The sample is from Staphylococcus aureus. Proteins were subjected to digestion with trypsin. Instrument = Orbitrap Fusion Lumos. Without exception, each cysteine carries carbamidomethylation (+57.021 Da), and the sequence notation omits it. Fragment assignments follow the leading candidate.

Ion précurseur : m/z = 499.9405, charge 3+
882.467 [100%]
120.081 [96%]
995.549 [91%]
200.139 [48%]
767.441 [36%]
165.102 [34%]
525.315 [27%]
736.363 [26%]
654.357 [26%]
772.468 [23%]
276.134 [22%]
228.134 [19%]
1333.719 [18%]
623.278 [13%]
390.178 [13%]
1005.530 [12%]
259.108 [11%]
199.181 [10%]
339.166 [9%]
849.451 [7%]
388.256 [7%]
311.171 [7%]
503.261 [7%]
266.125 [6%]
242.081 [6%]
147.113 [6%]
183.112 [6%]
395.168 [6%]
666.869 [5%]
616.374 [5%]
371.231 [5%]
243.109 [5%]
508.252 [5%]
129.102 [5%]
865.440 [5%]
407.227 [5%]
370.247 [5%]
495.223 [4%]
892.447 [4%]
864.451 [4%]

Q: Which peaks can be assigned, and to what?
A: 120.081 imm. F, 129.102 y1-H2O, 147.113 y1, 200.139 internal NI-CO, 228.134 internal NI, 243.109 internal QN, 259.108 b2-NH3, 266.125 internal HQ, 276.134 b2, 370.247 y3-H2O, 371.231 y3-NH3, 388.256 y3, 390.178 b3, 395.168 internal EHQ, 495.223 internal DIEH, 503.261 b4, 508.252 internal IEHQ, 525.315 y4, 654.357 y5, 666.869 y11-H2O²⁺, 767.441 y6, 864.451 y7-H2O, 865.440 y7-NH3, 882.467 y7, 995.549 y8, 1333.719 y11-NH3

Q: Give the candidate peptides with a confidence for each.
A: FQNIIDIEHQLK
Probability: 0.99

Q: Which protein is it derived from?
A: Carbamoyl phosphate synthase large chain (carB, P63739), residues 462 to 473.

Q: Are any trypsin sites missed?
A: None present.

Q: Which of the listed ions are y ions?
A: y1, y3, y4, y5, y6, y7 and y8.